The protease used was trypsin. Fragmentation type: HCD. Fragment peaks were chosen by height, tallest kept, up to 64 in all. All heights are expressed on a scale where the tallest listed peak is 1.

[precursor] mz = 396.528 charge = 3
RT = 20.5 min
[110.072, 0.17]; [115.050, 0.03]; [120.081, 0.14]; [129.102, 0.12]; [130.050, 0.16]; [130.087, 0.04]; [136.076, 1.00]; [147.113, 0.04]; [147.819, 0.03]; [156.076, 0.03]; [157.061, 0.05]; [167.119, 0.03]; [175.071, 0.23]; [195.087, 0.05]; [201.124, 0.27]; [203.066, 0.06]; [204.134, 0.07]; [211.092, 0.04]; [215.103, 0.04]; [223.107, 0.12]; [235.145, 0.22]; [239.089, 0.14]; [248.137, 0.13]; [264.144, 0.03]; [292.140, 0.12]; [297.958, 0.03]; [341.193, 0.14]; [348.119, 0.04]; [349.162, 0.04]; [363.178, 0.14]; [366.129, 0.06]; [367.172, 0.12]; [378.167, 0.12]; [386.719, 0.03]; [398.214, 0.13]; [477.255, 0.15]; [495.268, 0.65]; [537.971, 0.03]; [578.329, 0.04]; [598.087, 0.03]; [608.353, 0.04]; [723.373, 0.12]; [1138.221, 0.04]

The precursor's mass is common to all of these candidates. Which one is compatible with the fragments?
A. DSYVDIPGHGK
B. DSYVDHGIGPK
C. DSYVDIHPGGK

It's A: DSYVDIPGHGK. Totals of matched b and y ions: 10 for A, 5 for B and 8 for C.

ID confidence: 99%
Annotated peaks:
147.113  y1
204.134  y2
341.193  y3
398.214  y4
495.268  y5
248.137  y5++
608.353  y6
723.373  y7
203.066  b2
366.129  b3
129.102  y1-H2O
130.087  y1-NH3
348.119  b3-H2O
175.071  a2
195.087  int. GH
215.103  int. VD
292.140  int. PGH
349.162  int. PGHG
378.167  int. YVD
110.072  immonium H
136.076  immonium Y